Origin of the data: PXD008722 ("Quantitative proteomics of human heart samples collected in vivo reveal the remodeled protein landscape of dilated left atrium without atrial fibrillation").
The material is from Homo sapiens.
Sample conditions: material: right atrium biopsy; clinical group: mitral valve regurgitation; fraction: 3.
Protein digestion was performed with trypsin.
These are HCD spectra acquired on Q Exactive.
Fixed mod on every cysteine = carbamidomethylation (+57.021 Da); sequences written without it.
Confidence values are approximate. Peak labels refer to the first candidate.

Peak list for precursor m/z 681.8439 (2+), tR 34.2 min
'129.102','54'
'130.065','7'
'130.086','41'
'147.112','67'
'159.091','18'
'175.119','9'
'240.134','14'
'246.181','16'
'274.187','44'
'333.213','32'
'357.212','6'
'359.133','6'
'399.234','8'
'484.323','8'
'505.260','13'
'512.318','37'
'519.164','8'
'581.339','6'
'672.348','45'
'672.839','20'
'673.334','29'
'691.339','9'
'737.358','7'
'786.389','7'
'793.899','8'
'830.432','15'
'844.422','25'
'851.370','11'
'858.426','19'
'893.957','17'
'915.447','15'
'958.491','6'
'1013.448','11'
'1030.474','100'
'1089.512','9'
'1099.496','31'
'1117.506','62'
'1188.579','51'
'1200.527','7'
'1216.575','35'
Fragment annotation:
129.102  y1-H2O
130.086  y1-NH3
147.112  y1
159.091  immonium W
246.181  y2
333.213  y3
359.133  WGD internal
399.234  b3
484.323  a4
505.260  y5
512.318  b4
519.164  CWGD internal
672.348  b5
672.839  p-H2O 2+
673.334  p-NH3 2+
691.339  y6
830.432  a6
851.370  y7
858.426  b6
915.447  b7
1013.448  b8-NH3
1030.474  b8
1089.512  a9
1099.496  b9-H2O
1117.506  b9
1188.579  y10-H2O
1216.575  b10
Best hit: RELICWGDSVK
ID confidence: 99%
Competing matches: none
Calculated mass: 1361.6762 Da
Cleavages seen: 8 of 10
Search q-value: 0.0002
Source protein: Glycogen debranching enzyme (AGL, P35573)
Protein's organism: Homo sapiens
Observed mass: 1361.673 Da